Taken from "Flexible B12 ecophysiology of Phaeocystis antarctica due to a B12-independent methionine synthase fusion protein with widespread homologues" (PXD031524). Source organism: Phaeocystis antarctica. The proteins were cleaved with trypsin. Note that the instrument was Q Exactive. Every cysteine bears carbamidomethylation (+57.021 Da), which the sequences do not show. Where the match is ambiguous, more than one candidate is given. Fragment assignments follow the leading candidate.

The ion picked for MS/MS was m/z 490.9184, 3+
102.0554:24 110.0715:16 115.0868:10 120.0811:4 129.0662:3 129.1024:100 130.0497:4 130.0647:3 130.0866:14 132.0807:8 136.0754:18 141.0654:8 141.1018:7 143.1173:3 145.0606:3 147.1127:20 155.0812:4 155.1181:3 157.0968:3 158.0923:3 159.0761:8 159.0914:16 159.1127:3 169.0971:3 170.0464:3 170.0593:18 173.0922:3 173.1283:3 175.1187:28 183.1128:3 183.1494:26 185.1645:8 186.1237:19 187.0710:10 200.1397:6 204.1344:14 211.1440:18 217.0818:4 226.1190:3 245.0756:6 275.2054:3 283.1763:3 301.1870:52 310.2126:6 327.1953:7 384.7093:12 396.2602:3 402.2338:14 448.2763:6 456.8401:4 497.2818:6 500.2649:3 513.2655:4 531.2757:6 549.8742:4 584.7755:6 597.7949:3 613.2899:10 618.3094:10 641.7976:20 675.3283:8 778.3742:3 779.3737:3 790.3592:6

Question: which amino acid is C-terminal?
Lysine, i.e. K.

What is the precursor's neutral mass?
Computed: 1469.733 Da. Method: (m/z − 1.00728) × 3.

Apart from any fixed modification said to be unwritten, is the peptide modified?
No, none to report.

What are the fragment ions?
129.1024 -> y1-H2O+, 301.1870 -> y3+, 102.0554 -> immonium E, 147.1127 -> y1+, 186.1237 -> b2+, 204.1344 -> y2+, 402.2338 -> y4+, 130.0866 -> y1-NH3+, 618.3094 -> y6+, 675.3283 -> y7+, 790.3592 -> y8+, 531.2757 -> y5+, 310.2126 -> internal PIV, 513.2655 -> y5-H2O+, 169.0971 -> b2-NH3+, 283.1763 -> b3+, 396.2602 -> b4+

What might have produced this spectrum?
GKPIVGEDGSETPGK 99%

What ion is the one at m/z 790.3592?
Assignment for m/z 790.3592: y8+, i.e. the last 8 residues (DGSETPGK), charge 1+.

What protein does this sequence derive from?
ABC transporter domain-containing protein (PANT1444_LOCUS11030, A0A7S0ENA9), residues 175 to 189.

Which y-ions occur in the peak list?
y1, y2, y3, y4, y5, y6, y7 and y8.

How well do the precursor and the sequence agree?
The expected m/z is 490.9193, making the error -1.9 ppm.